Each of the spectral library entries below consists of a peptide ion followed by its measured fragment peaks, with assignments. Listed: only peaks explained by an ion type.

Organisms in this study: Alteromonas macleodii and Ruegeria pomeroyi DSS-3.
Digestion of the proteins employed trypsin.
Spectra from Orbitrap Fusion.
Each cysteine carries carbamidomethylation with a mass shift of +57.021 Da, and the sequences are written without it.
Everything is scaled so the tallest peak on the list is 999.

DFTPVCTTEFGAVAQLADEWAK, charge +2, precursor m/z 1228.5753
159.091 202 imm(W)
169.133 704 internal PV-CO
197.128 530 internal PV
218.150 318 y2
235.107 659 a2
262.085 162 internal CT
263.103 581 b2
280.165 117 internal TPV-H2O
298.176 162 internal TPV
346.138 135 b3-H2O
357.159 767 internal PVC
364.150 406 b3
404.229 455 y3
443.193 113 b4-H2O
458.207 341 internal TPVC
492.177 133 internal CTTE
533.272 432 y4
559.253 155 internal PVCTT
560.267 118 b5
648.299 472 y5
688.294 304 internal PVCTTE
719.334 577 y6
803.340 130 b7-H2O
832.418 485 y7
943.454 194 y8-NH3
960.478 299 y8
1031.516 968 y9
1047.004 155 y19++
1130.588 559 y10
1201.619 297 y11
1258.640 998 y12
1405.708 999 y13
1534.751 403 y14
1635.813 469 y15
1736.851 365 y16
1737.853 476 y16 M+1
1879.868 116 y17-NH3
1896.872 368 y17
1897.875 469 y17 M+1
2093.004 110 y19
2094.012 260 y19 M+1
Posterior probability: 0.99

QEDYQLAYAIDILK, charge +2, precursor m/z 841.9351
229.118 228 internal ID
230.113 373 a2
241.081 443 b2-NH3
242.149 486 internal QL
258.108 321 b2
260.196 496 y2
292.129 317 internal YQ
300.154 317 internal AID
313.187 264 internal QLA
342.204 232 internal IDI
355.124 449 b3-H2O
356.107 527 b3-NH3
373.134 344 b3
373.280 337 y3
407.155 261 internal DYQ
463.218 339 internal YAID
488.306 526 y4
518.187 268 b4-H2O
519.172 378 b4-NH3
536.197 237 b4
601.392 306 y5
646.246 273 b5-H2O
647.231 358 b5-NH3
672.428 543 y6
760.311 263 b6-NH3
830.366 232 b7-H2O
832.931 230 precursor-H2O++
833.431 291 precursor-H2O++ M+1
835.493 624 y7
906.527 999 y8
1019.611 726 y9
1130.640 247 y10-NH3
1147.669 262 y10
1292.578 312 b11-H2O
1425.759 279 y12
Posterior probability: 0.99

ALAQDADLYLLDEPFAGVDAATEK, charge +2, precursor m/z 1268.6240
157.134 121 a2
185.128 263 b2
200.102 140 internal AQ
227.102 297 internal EP
244.091 83 internal QD
258.144 74 y2-H2O
276.154 62 y2
277.153 72 internal LY
315.129 351 internal AQD
377.203 229 y3
386.168 74 internal AQDA
415.183 88 internal DADL
430.158 93 internal QDAD
448.240 111 y4
499.250 143 b5
519.277 500 y5
587.284 108 internal PFAGVD
617.283 75 y6-NH3
634.302 440 y6
685.314 295 b7
780.391 125 b8-H2O
790.391 391 y8
798.402 140 b8
861.431 390 y9
961.461 283 b9
1105.548 999 y11
1216.578 239 y12-H2O
1234.585 310 y12
1349.618 723 y13
1462.707 528 y14
1575.801 632 y15
1738.856 355 y16
Posterior probability: 0.98

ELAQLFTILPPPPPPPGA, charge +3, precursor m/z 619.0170
155.081 80 internal PG
167.117 80 internal PP-CO
195.112 345 internal PP
200.103 161 internal AQ
215.138 228 a2
225.123 51 b2-H2O
242.150 56 internal QL
243.133 135 b2
244.128 673 y3
292.165 304 internal PPP
296.160 120 b3-H2O
313.186 200 internal LAQ
341.181 999 y4
344.197 125 internal LFT-H2O
349.186 39 internal PPPG
362.204 46 internal LFT
389.217 419 internal QLF
424.218 263 b4-H2O
438.234 977 y5
442.229 101 b4
486.270 175 internal PPPPP
535.286 615 y6
537.301 210 b5-H2O
543.290 85 internal PPPPPG
555.318 195 b5
583.323 212 internal PPPPPP
632.339 596 y7
674.384 41 a6
702.378 56 b6
729.387 111 y8
785.416 209 b7-H2O
803.428 108 b7
826.448 82 y9
898.500 110 b8-H2O
916.510 92 b8
1029.598 55 b9
Posterior probability: 0.99